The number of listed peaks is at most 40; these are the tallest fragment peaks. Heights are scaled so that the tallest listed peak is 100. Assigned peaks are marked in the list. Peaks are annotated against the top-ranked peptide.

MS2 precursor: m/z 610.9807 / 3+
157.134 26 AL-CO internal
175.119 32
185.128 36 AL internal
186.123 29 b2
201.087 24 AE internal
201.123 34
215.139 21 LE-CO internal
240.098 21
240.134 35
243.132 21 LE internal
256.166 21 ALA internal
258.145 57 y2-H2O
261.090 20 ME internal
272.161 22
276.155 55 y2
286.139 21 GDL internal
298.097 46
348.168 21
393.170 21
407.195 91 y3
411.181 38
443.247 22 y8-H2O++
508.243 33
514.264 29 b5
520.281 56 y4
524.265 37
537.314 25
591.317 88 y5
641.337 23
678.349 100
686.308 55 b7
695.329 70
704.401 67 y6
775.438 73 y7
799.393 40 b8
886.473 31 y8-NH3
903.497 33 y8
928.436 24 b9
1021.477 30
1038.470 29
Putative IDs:
1. GKQAEGDLEQALALMEK [0.99]
Monoisotopic mass: 1829.9193 Da
Intensity explained: 60%
Cleavages seen: 11 of 16
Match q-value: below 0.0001
Species: Ruegeria pomeroyi
Observed mass: 1829.920 Da
Order taken from the database: G1-K2, Q3-E5, G6-D7, E16-K17
Further peaks fit a co-eluting peptide: HC[Carbamidomethyl]LLNGLDDIGLTMEK (3+), giving b2 298.097, b3 411.181, y4 508.243, b4 524.265, y6 678.349, b6 695.329, b9 1038.470

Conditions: Species listed for the study: Alteromonas macleodii and Ruegeria pomeroyi DSS-3. Digestion: trypsin. The peptides were measured on Orbitrap Fusion.